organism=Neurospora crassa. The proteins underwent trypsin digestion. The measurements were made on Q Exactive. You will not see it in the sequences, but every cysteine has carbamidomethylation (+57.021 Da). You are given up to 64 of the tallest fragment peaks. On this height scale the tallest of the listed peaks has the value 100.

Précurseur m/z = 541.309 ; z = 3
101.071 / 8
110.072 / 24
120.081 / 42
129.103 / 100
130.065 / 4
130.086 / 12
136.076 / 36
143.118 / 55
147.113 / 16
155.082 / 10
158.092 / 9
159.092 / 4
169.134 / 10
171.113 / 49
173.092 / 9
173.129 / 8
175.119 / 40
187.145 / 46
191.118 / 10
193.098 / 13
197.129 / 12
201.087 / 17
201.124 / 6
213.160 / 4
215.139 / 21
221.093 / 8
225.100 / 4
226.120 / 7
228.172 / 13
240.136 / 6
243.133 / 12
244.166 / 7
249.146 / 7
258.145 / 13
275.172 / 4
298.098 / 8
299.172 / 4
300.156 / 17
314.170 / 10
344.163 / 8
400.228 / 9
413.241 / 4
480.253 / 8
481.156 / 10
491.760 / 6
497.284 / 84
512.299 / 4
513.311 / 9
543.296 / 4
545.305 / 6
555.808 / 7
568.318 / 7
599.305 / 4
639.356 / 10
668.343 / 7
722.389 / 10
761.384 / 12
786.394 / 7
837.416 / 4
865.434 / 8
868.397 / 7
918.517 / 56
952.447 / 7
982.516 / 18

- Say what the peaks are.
  175.119 y(1) +R, 400.228 y(4) +GPA, 497.284 y(5) +P, 249.146 y(5) 2+, 568.318 y(6) +A, 639.356 y(7) +A, 786.394 y(8) +M(ox), 982.516 y(10) +PV, 491.760 y(10) 2+, 555.808 y(11) 2+ +K, 171.113 b(2) +VA, 300.156 b(3) +E, 413.241 b(4) +I, 158.092 y(1)-NH3, 480.253 y(5)-NH3, 918.517 y(10)-CH4SO, 143.118 a(2), 226.120 APG internal, 240.136 AAP internal, 314.170 AEI internal, 344.163 PVM(ox) internal

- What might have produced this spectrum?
  VAEIVKPVM(ox)AAPGPAR
Match probability: 99%
Also possible: -

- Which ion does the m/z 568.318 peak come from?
  The ion y(6) gives the peak at m/z 568.318; it corresponds to the last 6 residues (APGPAR), charge 1+.

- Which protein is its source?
  HMG box domain-containing protein (NCU03126, Q7SFW9), residues 9 to 24.